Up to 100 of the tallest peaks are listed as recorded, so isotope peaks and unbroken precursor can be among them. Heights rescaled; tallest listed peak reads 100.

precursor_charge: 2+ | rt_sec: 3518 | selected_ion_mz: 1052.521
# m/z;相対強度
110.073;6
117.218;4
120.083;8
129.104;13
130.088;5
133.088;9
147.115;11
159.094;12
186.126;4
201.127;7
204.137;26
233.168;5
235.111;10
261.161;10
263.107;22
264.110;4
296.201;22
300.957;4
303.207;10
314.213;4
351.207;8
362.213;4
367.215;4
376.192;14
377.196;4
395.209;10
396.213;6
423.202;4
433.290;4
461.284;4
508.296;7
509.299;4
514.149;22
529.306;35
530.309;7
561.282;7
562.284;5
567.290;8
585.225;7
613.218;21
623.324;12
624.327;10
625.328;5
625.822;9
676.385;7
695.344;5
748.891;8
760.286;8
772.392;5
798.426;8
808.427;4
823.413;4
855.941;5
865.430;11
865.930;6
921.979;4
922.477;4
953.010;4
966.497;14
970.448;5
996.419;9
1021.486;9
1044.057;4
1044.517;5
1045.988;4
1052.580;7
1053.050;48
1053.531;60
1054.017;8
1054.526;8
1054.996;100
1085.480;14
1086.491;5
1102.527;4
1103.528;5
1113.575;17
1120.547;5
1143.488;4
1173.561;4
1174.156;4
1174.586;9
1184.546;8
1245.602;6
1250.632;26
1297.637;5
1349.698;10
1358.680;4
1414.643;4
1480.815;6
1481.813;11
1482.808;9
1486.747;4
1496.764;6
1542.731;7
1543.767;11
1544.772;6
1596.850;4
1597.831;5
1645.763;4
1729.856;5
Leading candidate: DFLWGGALAAHQFEGGWNK
Conf.: 99%
Modifications: none | Elemental formula: C99H134N26O26 | Bond coverage: 7 of 18 | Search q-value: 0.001 | Observed mass: 2103.027 Da | Stretches of unproven order: D1-F2, W4-A9, H11-E14, G15-W17
Fragment matches: 110.073 = immonium H, 120.083 = immonium F, 129.104 = y1-H2O, 130.088 = y1-NH3, 147.115 = y1, 159.094 = immonium W, 235.111 = a2, 261.161 = y2, 263.107 = b2, 264.110 = b2 M+1, 376.192 = b3, 377.196 = b3 M+1, 561.282 = y5, 562.284 = y5 M+1, 772.392 = b14²⁺, 970.448 = b18-H2O²⁺, 1102.527 = y9, 1103.528 = y9 M+1, 1173.561 = y10, 1543.767 = b14, 1544.772 = b14 M+1

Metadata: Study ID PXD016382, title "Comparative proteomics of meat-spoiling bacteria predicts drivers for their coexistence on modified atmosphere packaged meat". Sample details: material: bacterial cells; medium: meat simulation medium; time: exponential growth phase. The protease used was trypsin. Spectra were acquired by HCD fragmentation; the instrument was Q Exactive HF-X.